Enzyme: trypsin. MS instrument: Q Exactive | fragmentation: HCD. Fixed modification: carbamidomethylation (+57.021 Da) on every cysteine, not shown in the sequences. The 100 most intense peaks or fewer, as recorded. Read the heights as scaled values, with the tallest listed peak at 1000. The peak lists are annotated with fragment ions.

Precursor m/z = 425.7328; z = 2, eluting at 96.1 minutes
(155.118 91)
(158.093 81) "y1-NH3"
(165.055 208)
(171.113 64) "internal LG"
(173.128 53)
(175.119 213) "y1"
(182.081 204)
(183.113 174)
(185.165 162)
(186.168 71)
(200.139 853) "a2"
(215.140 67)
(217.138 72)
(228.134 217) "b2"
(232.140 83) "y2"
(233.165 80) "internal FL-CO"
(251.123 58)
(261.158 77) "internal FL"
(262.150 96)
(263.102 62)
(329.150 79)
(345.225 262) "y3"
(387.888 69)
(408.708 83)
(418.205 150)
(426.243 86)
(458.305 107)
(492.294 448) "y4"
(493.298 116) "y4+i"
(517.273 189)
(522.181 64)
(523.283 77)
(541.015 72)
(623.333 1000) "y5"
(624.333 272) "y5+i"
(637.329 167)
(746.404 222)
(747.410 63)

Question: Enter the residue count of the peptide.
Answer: 7 amino acid residues.

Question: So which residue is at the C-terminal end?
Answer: Arginine [R].

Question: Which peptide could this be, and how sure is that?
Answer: NLMFLGR - 99%

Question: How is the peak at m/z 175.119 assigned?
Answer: At m/z 175.119 the ion is y1, which denotes the last residue (R), charge 1+.

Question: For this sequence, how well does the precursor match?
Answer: The error is -2.4 ppm relative to the theoretical m/z of 425.7338.

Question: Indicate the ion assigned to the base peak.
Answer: mz=623.333; ion=y5; description=the last 5 residues (MFLGR), charge 1+

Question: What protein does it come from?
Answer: Spermatogenesis-associated protein 20-like TRX domain-containing protein (aq_2146, O67902), residues 212 to 218.